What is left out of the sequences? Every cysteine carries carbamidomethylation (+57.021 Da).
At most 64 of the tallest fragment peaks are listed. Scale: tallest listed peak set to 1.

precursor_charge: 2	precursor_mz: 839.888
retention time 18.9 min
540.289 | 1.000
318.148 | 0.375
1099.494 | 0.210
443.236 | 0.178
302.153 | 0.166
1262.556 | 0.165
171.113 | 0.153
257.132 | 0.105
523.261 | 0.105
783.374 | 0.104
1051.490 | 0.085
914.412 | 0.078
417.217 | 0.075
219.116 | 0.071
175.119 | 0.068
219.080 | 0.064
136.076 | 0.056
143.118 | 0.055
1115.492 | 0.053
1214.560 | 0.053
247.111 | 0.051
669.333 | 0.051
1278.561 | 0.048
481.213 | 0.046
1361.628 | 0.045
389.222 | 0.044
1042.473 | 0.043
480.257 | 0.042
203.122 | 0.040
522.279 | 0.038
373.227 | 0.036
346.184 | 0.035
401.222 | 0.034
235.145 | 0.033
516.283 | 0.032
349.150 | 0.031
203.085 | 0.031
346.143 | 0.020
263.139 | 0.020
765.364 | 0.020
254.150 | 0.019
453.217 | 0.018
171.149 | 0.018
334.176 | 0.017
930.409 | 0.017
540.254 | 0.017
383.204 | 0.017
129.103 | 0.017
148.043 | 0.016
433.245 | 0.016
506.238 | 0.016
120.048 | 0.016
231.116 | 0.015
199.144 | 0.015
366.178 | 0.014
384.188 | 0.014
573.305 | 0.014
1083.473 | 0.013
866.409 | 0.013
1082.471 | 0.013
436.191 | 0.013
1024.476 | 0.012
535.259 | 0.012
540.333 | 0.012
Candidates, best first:
* VAM(+15.99)VYGQMNEPPGNR - secure
Modified residues: oxidation on M3 | Calculated monoisotopic mass: 1677.7603 Da | Explained intensity: 76% | Cleavages seen: 12 of 14 | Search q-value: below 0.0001 | Protein: ATP synthase subunit beta (atpD, B6EHG4) | Neutral mass: 1677.761 Da | Order taken from the database: V1-A2, G13-N14
Fragment ions: 175.119 = y1; 346.184 = y3; 443.236 = y4; 540.289 = y5; 669.333 = y6; 783.374 = y7; 914.412 = y8; 1042.473 = y9; 1099.494 = y10; 1262.556 = y11; 1361.628 = y12; 171.113 = b2; 318.148 = b3; 417.217 = b4; 765.364 = b7; 523.261 = y5-NH3; 1082.471 = y10-NH3; 254.150 = b3-CH4SO; 516.283 = b5-CH4SO; 573.305 = b6-CH4SO; 143.118 = a2; 389.222 = a4; 219.080 = internal-AM(+15.99); 219.116 = internal-M(+15.99)V-CO; 235.145 = internal-VY-CO; 247.111 = internal-M(+15.99)V; 263.139 = internal-VY; 349.150 = internal-YGQ; 366.178 = internal-PPGN; 481.213 = internal-AM(+15.99)VY; 136.076 = Y immonium; 1083.473 = y10-NH3 M+1

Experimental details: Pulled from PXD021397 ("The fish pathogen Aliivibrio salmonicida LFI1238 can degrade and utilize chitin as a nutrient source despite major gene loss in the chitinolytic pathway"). The sample was prepared from Aliivibrio salmonicida LFI1238. Sample conditions: strain: LFI1238; medium: minimal medium with 1% beta-chitin as sole carbon source; time: mid-exponential phase. Digested with trypsin. Precursors were fragmented using HCD; instrument: Q Exactive.